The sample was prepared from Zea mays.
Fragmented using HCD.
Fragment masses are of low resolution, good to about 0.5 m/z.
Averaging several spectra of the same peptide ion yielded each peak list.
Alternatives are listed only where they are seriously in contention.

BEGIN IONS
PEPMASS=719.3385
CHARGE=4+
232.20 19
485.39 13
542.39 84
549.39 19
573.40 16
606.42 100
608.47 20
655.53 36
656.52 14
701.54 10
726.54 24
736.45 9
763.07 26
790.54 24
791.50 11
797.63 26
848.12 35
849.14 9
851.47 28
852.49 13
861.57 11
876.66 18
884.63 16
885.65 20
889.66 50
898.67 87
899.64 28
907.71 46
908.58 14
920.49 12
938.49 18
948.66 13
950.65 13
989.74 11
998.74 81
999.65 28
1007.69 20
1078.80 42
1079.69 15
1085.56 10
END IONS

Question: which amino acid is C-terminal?
The residue is arginine (R).

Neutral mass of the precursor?
2873.325 Da, the result of (m/z minus 1.00728) times 4.

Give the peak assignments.
- 606.42: y6
- 898.67: b17-18^2+
- 998.74: b19-18^2+
- 907.71: b17^2+
- 1078.80: b21^2+
- 851.47: b7
- 797.63: b15-18^2+
- 763.07: b14^2+
- 790.54: y8
- 1007.69: b19^2+
- 232.20: y2
- 549.39: y5
- 938.49: b8
- 573.40: b5
- 852.49: b7 isotope
- 948.66: y10
- 920.49: b8-18
- 791.50: y8 isotope
- 861.57: y9
- 1085.56: b9
- 701.54: y7-18
- 736.45: b6

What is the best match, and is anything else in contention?
RAESEYDSFGTGHSSTTISAALGM(+15.99)AVGR
Match probability: 99%
Competing matches: none in contention

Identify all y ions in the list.
y2, y5, y6, y8, y9 and y10.

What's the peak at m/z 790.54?
The peak at m/z 790.54 belongs to y8, i.e. the last 8 residues (ALGMAVGR), charge 1+.

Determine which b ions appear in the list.
b5, b6, b7, b8, b9, b14, b17, b19 and b21.

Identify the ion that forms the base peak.
Ion: y6. m/z: 606.42. Corresponds to the last 6 residues (GMAVGR), charge 1+.